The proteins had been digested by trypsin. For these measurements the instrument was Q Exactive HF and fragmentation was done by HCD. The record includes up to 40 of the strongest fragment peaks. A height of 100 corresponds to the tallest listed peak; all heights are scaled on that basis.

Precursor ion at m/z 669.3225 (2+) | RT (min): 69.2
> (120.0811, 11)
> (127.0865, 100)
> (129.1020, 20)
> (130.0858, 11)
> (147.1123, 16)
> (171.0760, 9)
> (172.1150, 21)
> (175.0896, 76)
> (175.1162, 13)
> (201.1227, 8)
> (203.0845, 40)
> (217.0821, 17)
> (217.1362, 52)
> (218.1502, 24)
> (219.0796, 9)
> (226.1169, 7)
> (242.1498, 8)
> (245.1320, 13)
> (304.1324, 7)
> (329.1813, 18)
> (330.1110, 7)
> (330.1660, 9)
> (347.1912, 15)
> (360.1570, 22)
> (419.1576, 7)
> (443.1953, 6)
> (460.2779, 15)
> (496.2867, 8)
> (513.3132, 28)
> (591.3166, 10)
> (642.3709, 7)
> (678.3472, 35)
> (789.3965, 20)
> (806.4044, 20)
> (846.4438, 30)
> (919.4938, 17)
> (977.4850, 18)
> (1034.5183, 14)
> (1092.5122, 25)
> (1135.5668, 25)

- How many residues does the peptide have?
  The peptide has 12 residues.

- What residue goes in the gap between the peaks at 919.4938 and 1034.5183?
  Here the gap is 115.0245, a match for aspartate (D) with its residue mass of 115.0269.

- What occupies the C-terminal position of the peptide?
  That is lysine (K).

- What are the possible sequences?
  - AMTDLQSMLEAK | very high, 99%

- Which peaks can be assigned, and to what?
  129.10: y1-H2O
130.09: y1-NH3
147.11: y1
175.09: a2
201.12: y2-NH3
203.08: b2
217.08: internal TD
217.14: internal ML-CO
218.15: y2
219.08: internal SM
242.15: internal LQ
245.13: internal ML
304.13: b3
329.18: y3-H2O
330.17: y3-NH3
347.19: y3
419.16: b4
460.28: y4
591.32: y5
678.35: y6
806.40: y7
919.49: y8
1034.52: y9
1135.57: y10

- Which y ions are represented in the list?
  y1, y2, y3, y4, y5, y6, y7, y8, y9 and y10.

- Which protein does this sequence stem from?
  Golgin subfamily A member 3 (Golga3, P55937), residues 479 to 490.

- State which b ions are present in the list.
  b2, b3 and b4.